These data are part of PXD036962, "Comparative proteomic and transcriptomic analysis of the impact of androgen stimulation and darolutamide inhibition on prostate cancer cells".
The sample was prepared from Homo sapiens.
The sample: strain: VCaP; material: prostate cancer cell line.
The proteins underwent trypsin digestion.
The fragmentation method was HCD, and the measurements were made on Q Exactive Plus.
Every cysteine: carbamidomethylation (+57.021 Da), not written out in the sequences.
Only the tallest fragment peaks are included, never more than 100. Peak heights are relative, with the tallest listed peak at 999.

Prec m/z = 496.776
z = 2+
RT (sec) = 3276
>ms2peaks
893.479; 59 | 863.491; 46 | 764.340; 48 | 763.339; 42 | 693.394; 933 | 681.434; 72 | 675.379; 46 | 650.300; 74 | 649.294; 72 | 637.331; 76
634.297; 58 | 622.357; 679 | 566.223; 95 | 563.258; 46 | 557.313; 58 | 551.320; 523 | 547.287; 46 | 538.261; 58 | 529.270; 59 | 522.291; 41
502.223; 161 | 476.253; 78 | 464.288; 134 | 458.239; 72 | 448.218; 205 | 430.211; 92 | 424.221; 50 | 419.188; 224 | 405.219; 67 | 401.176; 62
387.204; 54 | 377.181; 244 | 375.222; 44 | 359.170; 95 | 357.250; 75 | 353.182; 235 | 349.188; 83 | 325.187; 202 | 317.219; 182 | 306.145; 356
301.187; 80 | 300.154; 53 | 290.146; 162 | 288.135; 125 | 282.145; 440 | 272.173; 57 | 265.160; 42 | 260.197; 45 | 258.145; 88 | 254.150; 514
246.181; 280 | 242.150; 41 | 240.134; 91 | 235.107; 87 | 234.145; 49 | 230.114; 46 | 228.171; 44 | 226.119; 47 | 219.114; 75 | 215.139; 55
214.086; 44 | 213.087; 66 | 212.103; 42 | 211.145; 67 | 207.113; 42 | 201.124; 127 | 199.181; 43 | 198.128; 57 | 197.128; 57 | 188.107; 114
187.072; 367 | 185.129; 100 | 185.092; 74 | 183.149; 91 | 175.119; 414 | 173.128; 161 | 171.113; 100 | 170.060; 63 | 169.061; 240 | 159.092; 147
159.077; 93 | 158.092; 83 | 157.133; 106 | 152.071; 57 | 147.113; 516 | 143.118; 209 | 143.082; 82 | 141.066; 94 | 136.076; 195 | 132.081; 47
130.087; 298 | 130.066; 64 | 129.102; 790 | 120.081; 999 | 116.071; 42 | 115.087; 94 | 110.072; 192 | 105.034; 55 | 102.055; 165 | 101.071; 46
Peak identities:
102.06 → a1
115.09 → AA-CO internal
120.08 → F immonium
129.10 → y1-H2O
130.09 → y1-NH3
143.08 → AA internal
143.12 → GI-CO internal
147.11 → y1
157.13 → IA-CO internal
159.08 → a2
169.06 → b2-H2O
171.11 → GI internal
185.13 → IA internal
187.07 → b2
207.11 → SF-CO internal
212.10 → AAS-H2O internal
219.11 → FA internal
228.17 → y2-H2O
230.11 → AAS internal
235.11 → SF internal
242.15 → GIA internal
246.18 → y2
282.15 → b3-H2O
288.14 → ASF-H2O internal
300.15 → b3
306.15 → ASF internal
317.22 → y3
353.18 → b4-H2O
377.18 → AASF internal
424.22 → b5-H2O
464.29 → y4
551.32 → y5
622.36 → y6
675.38 → y7-H2O
693.39 → y7
863.49 → y9
First choice: EGIAASFAVK (99%)
Modifications: none; Calculated mass: 991.5338 Da; Matched intensity: 59%; Cleavages seen: 9 of 9; Protein match: eIF5-mimic protein 1 (BZW2, Q9Y6E2); Protein positions: 180-189; Neutral mass: 991.537 Da